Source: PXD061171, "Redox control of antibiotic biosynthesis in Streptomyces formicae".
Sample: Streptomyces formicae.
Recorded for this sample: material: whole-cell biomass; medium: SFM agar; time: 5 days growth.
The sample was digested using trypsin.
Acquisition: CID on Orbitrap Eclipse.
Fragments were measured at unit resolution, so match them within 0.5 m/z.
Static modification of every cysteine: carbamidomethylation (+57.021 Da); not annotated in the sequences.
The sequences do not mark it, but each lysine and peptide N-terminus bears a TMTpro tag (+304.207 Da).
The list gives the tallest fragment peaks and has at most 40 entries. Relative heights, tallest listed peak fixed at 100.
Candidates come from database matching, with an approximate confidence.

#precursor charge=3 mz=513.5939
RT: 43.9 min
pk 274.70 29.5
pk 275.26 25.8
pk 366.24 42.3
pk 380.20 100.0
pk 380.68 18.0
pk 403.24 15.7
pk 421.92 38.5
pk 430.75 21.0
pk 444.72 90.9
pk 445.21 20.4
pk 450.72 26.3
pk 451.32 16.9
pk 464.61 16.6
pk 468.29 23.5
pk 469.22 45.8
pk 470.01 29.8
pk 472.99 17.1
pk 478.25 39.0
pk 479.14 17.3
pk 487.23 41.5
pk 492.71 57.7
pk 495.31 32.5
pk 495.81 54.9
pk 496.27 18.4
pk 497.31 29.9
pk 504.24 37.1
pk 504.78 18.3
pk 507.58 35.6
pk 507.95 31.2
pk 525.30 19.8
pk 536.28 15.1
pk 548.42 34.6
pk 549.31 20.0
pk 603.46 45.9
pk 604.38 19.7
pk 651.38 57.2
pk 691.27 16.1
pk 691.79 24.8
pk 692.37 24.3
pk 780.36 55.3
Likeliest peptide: unknown
Measured neutral mass: 1537.760 Da